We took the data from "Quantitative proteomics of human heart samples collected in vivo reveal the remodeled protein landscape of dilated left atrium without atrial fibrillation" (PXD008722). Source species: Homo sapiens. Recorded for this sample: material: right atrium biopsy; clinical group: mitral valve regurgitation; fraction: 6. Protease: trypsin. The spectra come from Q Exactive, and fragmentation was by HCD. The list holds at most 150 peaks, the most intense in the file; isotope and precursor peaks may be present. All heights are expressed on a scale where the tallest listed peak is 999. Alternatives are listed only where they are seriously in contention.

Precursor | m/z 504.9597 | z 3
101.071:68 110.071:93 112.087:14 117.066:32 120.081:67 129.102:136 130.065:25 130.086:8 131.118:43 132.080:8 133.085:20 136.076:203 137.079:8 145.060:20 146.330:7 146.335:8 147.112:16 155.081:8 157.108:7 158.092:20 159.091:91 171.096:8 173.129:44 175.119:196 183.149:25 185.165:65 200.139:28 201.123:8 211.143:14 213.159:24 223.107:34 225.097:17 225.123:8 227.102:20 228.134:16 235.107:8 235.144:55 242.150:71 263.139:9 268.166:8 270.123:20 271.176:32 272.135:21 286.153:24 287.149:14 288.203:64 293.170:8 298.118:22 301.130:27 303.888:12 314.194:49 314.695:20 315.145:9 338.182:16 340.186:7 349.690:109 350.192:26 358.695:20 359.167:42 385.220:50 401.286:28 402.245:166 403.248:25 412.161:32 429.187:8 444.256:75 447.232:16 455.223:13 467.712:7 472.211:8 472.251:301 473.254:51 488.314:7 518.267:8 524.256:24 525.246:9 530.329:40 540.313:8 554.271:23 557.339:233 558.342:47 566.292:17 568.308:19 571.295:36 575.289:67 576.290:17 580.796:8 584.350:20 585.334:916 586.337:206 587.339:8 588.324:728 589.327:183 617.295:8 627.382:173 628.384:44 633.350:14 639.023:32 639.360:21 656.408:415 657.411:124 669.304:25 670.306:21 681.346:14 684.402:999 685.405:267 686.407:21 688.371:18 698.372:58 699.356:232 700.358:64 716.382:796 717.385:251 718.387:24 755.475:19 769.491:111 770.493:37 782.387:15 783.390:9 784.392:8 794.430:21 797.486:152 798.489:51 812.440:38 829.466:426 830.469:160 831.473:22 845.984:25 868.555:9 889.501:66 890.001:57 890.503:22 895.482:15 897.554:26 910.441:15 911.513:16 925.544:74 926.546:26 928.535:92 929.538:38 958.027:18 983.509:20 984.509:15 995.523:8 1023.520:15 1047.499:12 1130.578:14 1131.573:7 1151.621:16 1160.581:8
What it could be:
* RDSLLVIQWNIR [secure, 99%]
Mods: none
Mass error: +0.0 ppm
Explained intensity: 78%
Backbone bonds with an ion: 10 of 11
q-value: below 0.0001
Taxon: Homo sapiens
Precursor neutral mass: 1511.857 Da
Annotation:
* 101.071 = immonium Q
* 112.087 = immonium R-NH3
* 157.108 = y1-H2O+
* 158.092 = y1-NH3+
* 159.091 = immonium W
* 173.129 = int. SL-CO
* 175.119 = y1+
* 185.165 = int. LV-CO
* 200.139 = int. NI-CO
* 201.123 = int. SL
* 213.159 = int. LV
* 228.134 = int. NI
* 242.150 = int. IQ
* 271.176 = y2-NH3+
* 272.135 = b2+
* 286.153 = y4-NH3++
* 287.149 = int. QW-CO
* 288.203 = y2+
* 293.170 = b5++
* 301.130 = int. WN
* 315.145 = int. QW
* 358.695 = y5++
* 359.167 = b3+
* 385.220 = y3-NH3+
* 402.245 = y3+
* 403.248 = y3+ iso1
* 429.187 = int. QWN
* 444.256 = a4+
* 455.223 = b4-NH3+
* 472.251 = b4+
* 473.254 = b4+ iso1
* 557.339 = a5+
* 558.342 = a5+ iso1
* 568.308 = b5-NH3+
* 571.295 = y4-NH3+
* 585.334 = b5+
* 586.337 = b5+ iso1
* 587.339 = b5+ iso2
* 588.324 = y4+
* 589.327 = y4+ iso1
* 656.408 = a6+
* 657.411 = a6+ iso1
* 684.402 = b6+
* 685.405 = b6+ iso1
* 686.407 = b6+ iso2
* 699.356 = y5-NH3+
* 700.358 = y5-NH3+ iso1
* 716.382 = y5+
* 717.385 = y5+ iso1
* 718.387 = y5+ iso2
* 769.491 = a7+
* 770.493 = a7+ iso1
* 797.486 = b7+
* 798.489 = b7+ iso1
* 812.440 = y6-NH3+
* 829.466 = y6+
* 830.469 = y6+ iso1
* 831.473 = y6+ iso2
* 897.554 = a8+
* 911.513 = y7-NH3+
* 925.544 = b8+
* 926.546 = b8+ iso1
* 928.535 = y7+
* 929.538 = y7+ iso1